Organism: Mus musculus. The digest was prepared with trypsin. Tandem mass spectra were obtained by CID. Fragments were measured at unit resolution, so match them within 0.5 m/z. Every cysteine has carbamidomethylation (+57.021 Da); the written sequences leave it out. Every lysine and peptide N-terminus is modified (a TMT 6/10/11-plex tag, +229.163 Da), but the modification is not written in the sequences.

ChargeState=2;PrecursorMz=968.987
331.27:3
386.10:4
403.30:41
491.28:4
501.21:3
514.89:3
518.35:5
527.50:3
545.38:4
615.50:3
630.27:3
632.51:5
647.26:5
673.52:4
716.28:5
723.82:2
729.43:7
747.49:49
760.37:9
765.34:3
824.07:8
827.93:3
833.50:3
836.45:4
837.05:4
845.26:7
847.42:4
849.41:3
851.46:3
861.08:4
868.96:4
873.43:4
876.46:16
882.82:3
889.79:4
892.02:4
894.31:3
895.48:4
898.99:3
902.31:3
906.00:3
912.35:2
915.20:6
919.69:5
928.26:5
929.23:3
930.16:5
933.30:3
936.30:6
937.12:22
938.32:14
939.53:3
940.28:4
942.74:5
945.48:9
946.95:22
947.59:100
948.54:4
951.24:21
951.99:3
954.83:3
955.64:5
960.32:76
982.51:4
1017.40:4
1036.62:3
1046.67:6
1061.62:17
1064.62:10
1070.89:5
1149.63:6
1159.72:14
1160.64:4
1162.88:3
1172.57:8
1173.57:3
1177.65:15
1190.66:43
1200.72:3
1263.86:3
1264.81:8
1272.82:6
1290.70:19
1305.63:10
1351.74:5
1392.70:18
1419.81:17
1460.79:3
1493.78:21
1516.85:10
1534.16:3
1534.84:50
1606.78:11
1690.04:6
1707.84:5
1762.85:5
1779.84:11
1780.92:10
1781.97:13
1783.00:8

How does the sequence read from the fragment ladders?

With a charge of 2+, the precursor at m/z 968.987 amounts to 1935.959 Da as a neutral molecule.

Series: y; read from: C-terminus; start: water plus a proton (19.018):
y ion 403.30: +384.28 = a stretch that the mass alone does not identify
y ion 518.35: +115.05 = D
y ion 647.26: +128.91 = E
y ion 760.37: +113.11 = L/I
y ion 873.43: +113.06 = L/I
y ion 1061.62: +188.19 = possibly G + M, or S + T
y ion 1190.66: +129.04 = E
y ion 1305.63: +114.97 = D
y ion 1392.70: +87.07 = S
y ion 1493.78: +101.08 = T
y ion 1606.78: +113.00 = L/I
End of the y ladder to MH+: 330.19 = T with the terminal +229.16

Here is the b series, read from the N-terminus and starting from a proton (1.007):
b1 331.27: +330.26 = T with the terminal +229.16
b3 545.38: +214.11 = possibly D + V, or L/I + T
b4 632.51: +87.13 = S
b5 747.49: +114.98 = D
b6 876.46: +128.97 = E
b8 1064.62: +188.16 = possibly G + M, or S + T
b9 1177.65: +113.03 = L/I
b10 1290.70: +113.05 = L/I
b11 1419.81: +129.11 = E
b12 1534.84: +115.03 = D
b ion 1762.85: +228.01 = possibly D + L/I, or E + V, or M + P, or N + N
Delta mass, final b ion to full peptide (MH+ minus water): 156.11 = R

That gives TLTSDE{188.16}LLED{228.01}R; these steps do not settle the rest. Each L may be isoleucine.

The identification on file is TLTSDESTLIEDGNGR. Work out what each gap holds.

ST accounts for the 188.16 gap (calc. 188.080).
GNG accounts for the 228.01 gap (calc. 228.086).
The whole peptide comes to 1935.959 Da, against 1935.959 measured.

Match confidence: 99%
Peak annotations: 331.27 b1 | 403.30 y4 | 501.21 y5-NH3 | 518.35 y5 | 527.50 b3-H2O | 545.38 b3 | 630.27 y6-NH3 | 632.51 b4 | 647.26 y6 | 729.43 b5-H2O | 747.49 b5 | 760.37 y7 | 873.43 y8 | 876.46 b6 | 945.48 b7-H2O | 960.32 p-H2O++ | 1036.62 a8 | 1046.67 b8-H2O | 1061.62 y10 | 1064.62 b8 | 1159.72 b9-H2O | 1160.64 b9-H2O isotope | 1172.57 y11-H2O | 1177.65 b9 | 1190.66 y11 | 1272.82 b10-H2O | 1290.70 b10 | 1305.63 y12 | 1392.70 y13 | 1419.81 b11 | 1493.78 y14 | 1516.85 b12-H2O | 1534.84 b12 | 1606.78 y15 | 1762.85 b15